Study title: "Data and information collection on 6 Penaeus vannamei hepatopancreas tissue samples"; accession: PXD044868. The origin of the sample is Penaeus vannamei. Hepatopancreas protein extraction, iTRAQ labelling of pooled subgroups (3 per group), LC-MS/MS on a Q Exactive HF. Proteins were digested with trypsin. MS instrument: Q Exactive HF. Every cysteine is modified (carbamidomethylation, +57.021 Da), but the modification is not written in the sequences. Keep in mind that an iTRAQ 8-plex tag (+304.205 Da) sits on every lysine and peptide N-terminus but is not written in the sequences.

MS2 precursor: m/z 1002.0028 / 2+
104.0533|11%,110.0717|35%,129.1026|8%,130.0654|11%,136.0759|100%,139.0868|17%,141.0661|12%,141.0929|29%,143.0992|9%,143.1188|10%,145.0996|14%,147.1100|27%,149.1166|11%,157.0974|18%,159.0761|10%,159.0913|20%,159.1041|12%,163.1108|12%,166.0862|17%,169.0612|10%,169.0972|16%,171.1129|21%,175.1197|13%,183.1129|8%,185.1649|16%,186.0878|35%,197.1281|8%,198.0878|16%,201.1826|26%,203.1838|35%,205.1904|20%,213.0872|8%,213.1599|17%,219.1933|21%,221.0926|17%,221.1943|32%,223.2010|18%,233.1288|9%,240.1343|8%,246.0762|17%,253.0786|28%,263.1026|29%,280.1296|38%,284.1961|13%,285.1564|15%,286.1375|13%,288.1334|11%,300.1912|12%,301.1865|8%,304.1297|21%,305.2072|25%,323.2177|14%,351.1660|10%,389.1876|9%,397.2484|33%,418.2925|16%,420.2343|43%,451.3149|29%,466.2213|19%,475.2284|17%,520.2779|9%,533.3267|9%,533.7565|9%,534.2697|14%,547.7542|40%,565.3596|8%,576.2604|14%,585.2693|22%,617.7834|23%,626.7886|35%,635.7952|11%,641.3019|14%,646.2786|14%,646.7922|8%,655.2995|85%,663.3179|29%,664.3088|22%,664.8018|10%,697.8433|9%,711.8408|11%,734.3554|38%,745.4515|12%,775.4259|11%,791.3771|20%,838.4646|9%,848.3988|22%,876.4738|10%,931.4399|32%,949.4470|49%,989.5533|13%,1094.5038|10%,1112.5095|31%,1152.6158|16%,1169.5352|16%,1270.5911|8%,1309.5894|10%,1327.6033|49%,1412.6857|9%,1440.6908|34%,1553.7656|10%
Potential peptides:
1. DNEAGGTYGTGLIVANF - 0.99
Formula: C81[13C]7H135N22[15N]O30; Calculated mass: 2001.9950 Da; Error: -2.0 ppm; Bond coverage: 16 of 16; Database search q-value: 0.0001; Source protein: Chitin-binding type-4 domain-containing protein (C7M84_002279, A0A3R7QUR6); Residues: 32-48; Measured neutral mass: 2001.991 Da; Specificity: one end was not made by the enzyme; Order not shown by the fragments: none
Identified fragments:
mz,ion
136.0759,Imm-Y
1327.6033,b11
949.4470,b7
420.2343,b1
734.3554,b4
280.1296,y2
186.0878,internal-AGG
1440.6908,b12
931.4399,b7-18
1112.5095,b8
663.3179,b3
263.1026,y2-17
848.3988,b6
791.3771,b5
166.0862,y1
1169.5352,b9
285.1564,internal-VAN
534.2697,b2
284.1961,internal-GLI
351.1660,y3
1553.7656,b13
1094.5038,b8-18
1309.5894,b11-18
1412.6857,a12
1270.5911,b10